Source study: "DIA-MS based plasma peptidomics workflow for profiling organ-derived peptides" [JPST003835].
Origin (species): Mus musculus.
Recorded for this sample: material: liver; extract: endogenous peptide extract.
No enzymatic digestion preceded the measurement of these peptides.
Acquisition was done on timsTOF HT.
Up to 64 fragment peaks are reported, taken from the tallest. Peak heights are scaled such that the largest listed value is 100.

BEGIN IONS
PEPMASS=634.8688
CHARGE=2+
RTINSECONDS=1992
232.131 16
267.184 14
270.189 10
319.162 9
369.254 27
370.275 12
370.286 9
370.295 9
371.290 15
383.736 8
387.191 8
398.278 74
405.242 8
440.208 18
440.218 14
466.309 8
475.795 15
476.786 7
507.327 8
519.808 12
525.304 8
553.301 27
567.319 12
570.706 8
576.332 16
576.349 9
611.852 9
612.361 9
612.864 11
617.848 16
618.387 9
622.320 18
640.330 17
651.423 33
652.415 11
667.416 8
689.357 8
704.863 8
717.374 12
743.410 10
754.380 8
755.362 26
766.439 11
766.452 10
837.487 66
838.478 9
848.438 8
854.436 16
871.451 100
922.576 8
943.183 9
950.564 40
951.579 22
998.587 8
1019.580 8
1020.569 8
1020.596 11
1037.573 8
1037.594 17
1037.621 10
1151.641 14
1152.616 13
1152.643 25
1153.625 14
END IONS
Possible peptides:
- GKVLPGVDALSNV [very high]
Share of listed intensity explained: 53%; Source protein: Phosphoglycerate kinase 1 (Pgk1, P09411); Precursor neutral mass: 1267.723 Da; Order not shown by the fragments: G1-L4, P5-G6
Peak annotations: 232.131 y2 +NV, 319.162 y3 +S, 717.374 y7, 871.451 y9 +PG, 398.278 b4, 651.423 b7 +PGV, 766.452 b8 +D, 837.487 b9 +A, 950.564 b10 +L, 475.795 b10 2+, 1037.594 b11 +S, 1151.641 b12 +N, 576.332 b12 2+, 854.436 y9-NH3, 267.184 b3-H2O, 1019.580 b11-H2O, 1020.569 b11-NH3, 567.319 b12-H2O 2+, 370.286 a4, 922.576 a10, 387.191 int. DALS, 440.218 int. PGVDA, 553.301 int. PGVDAL